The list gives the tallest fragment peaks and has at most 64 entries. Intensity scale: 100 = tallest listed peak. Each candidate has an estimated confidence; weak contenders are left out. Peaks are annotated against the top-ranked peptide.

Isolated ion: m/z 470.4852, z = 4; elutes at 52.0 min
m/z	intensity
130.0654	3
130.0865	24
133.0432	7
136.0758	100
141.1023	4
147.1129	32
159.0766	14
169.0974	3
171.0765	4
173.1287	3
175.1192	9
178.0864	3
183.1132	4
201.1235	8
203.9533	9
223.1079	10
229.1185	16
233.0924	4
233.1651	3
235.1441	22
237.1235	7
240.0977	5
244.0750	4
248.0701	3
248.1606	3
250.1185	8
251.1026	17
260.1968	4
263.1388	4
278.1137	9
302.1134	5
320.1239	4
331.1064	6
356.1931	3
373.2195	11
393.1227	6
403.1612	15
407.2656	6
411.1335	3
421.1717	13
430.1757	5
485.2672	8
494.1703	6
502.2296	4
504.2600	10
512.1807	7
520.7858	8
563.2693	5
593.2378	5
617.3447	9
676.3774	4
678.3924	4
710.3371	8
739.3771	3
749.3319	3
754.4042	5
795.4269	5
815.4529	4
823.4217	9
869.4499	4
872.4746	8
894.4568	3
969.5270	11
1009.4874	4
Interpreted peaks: y1 +K = 147.11 | y2 +I = 260.20 | y3 +F = 407.27 | y5 +RD = 678.39 | y6 +H = 815.45 | y7 +G = 872.47 | y8 +P = 969.53 | y8^2 = 485.27 | y9^2 +A = 520.79 | b2 +YS = 251.10 | b3 +C(+57.02) = 411.13 | b4 +T = 512.18 | y1-NH3 = 130.09 | b2-H2O = 233.09 | b3-H2O = 393.12 | b4-H2O = 494.17 | b5-H2O = 593.24 | a2 = 223.11 | int AP-CO = 141.10 | int AP = 169.10 | int TV-CO = 173.13 | int TV-H2O = 183.11 | int TV = 201.12 | int ID = 229.12 | int SC(+57.02) = 248.07 | int PGHRD = 563.27 | int PGHRDF = 710.34 | C(cam) immonium = 133.04 | Y immonium = 136.08
Possible sequences: {"YSC(+57.02)TVIDAPGHRDFIK": "99%"}
Modifications: carbamidomethylation on C3 | Elemental formula: C83H127N23O25S | Error: +1.2 ppm | Explained intensity: 59% | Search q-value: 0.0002 | Measured neutral mass: 1877.912 Da

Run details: Peptides were produced with trypsin as the protease. These spectra were measured on Q Exactive.